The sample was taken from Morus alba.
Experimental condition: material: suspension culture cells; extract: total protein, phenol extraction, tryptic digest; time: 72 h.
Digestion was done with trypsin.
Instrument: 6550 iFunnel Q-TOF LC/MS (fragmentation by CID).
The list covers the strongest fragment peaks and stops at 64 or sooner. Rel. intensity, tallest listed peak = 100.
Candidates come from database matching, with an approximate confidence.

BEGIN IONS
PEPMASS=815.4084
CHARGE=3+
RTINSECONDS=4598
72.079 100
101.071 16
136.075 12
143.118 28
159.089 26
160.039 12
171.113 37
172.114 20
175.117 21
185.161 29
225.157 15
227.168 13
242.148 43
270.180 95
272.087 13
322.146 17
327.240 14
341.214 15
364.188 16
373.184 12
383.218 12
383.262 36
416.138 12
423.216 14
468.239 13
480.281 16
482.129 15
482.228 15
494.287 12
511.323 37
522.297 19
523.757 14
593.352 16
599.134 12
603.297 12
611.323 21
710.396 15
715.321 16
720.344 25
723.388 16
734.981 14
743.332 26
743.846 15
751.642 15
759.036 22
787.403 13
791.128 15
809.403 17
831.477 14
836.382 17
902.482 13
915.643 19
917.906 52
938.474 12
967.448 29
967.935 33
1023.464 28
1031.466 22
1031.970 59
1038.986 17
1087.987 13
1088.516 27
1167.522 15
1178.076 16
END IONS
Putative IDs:
* VAVLQVYWGDC[Carbamidomethyl]SQDLVVEAHR (confidence 0.99)
Formula: C108H166N30O33S | Calculated monoisotopic mass: 2443.1954 Da | Precursor error: +3.2 ppm | Explained intensity: 48% | Backbone bonds with an ion: 11 of 20 | Residues the ladder does not order: V1-A2, G9-L15, V17-E18, A19-H20
What each peak is: 72.079: imm. V, 270.180: b3+, 917.906: y15++, 242.148: internal LQ, 511.323: b5+, 171.113: b2+, 383.262: b4+, 967.448: y16++, 143.118: a2+, 159.089: imm. W, 743.332: y13++, 1031.466: y17++, 611.323: y5+, 175.117: y1+, 809.403: parent-H2O+++, 836.382: y14++, 101.071: imm. Q, 710.396: y6+, 341.214: internal VLQ, 383.218: y3+, 136.075: imm. Y